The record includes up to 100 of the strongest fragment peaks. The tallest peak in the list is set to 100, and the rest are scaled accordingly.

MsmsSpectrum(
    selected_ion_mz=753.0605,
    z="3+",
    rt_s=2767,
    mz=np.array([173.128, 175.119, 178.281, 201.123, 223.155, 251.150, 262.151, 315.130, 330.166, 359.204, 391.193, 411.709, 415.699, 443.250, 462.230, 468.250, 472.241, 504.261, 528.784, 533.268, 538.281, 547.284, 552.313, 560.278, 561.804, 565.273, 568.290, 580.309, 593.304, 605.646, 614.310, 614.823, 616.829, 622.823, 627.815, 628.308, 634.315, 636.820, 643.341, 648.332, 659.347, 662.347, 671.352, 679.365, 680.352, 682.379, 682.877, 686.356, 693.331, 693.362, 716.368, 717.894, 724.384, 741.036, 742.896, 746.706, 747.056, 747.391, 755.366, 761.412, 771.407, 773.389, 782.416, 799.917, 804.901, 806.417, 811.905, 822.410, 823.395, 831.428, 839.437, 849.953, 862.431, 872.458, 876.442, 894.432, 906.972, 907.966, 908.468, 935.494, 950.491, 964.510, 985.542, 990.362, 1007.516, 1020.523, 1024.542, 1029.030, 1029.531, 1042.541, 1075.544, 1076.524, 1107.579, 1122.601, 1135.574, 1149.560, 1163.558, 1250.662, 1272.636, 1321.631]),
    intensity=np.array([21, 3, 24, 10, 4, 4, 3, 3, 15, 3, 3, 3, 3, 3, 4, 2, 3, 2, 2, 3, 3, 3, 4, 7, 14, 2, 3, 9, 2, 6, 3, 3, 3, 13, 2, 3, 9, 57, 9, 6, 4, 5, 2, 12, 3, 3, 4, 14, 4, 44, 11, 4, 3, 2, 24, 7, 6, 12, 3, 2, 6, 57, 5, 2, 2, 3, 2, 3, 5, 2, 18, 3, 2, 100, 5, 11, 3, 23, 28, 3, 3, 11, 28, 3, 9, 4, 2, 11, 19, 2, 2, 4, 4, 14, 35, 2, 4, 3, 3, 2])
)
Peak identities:
ion	m/z
y1 +R	175.12
y2 +S	262.15
y3 +P	359.20
y5 +NS	560.28
y6 +V	659.35
y7 +G	716.37
y8 +G	773.39
y9 +V	872.46
y10 +I	985.54
y11 +H	1122.60
y11^2	561.80
y12 +Q	1250.66
y13^2 +L	682.38
y14^2 +A	717.89
y15^2 +E	782.42
y16^2 +N	839.44
y17^2 +H	907.97
y18^2 +L	964.51
y18^3	643.34
y19^2 +E	1029.03
y19^3	686.36
b2 +SI	201.12
b3 +E	330.17
b4 +L	443.25
b5 +H	580.31
b7 +NE	823.40
b8 +A	894.43
b9 +L	1007.52
b9^2	504.26
b10 +Q	1135.57
b10^2	568.29
b11 +H	1272.64
b11^2	636.82
b12^2 +I	693.36
b13^2 +V	742.90
b14^2 +G	771.41
b15^2 +G	799.92
y12-H2O^2	616.83
y19-NH3^2	1020.52
b11-H2O^2	627.82
b11-NH3^2	628.31
a2	173.13
a5	552.31
a10	1107.58
parent-H2O^3	747.06
parent-NH3^3	747.39
int. LH-CO	223.16
int. LH	251.15
int. NEA	315.13
y13^2+i	682.88
y17^2+i	908.47
y19^2+i	1029.53
Peptide matches:
* SIELHNEALQHIVGGVNSPSR	0.99
Modified residues: none
Formula: C96H157N31O32
Calculated mass: 2256.1611 Da
Precursor error: -0.6 ppm
Explained intensity: 78%
Bonds covered: 18 of 20
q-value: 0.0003
Observed mass: 2256.160 Da
Likely interfering peptide: LEHTINNLSASSENLTAAESR (3+, m/z 753.04): y3 391.19, y4 462.23, y5 533.27, y6 634.32, b7 822.41, b8 935.49

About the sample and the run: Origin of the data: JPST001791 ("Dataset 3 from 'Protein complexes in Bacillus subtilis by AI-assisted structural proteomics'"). Organism of origin: Bacillus subtilis subsp. subtilis str. 168. Sample details: strain: 168; material: cells, soluble proteome; treatment: in-cell crosslinking with DSSO; extract: crosslinked peptides enriched by cation exchange and size exclusion chromatography. Digestion enzyme: trypsin. MS used: Orbitrap Fusion Lumos.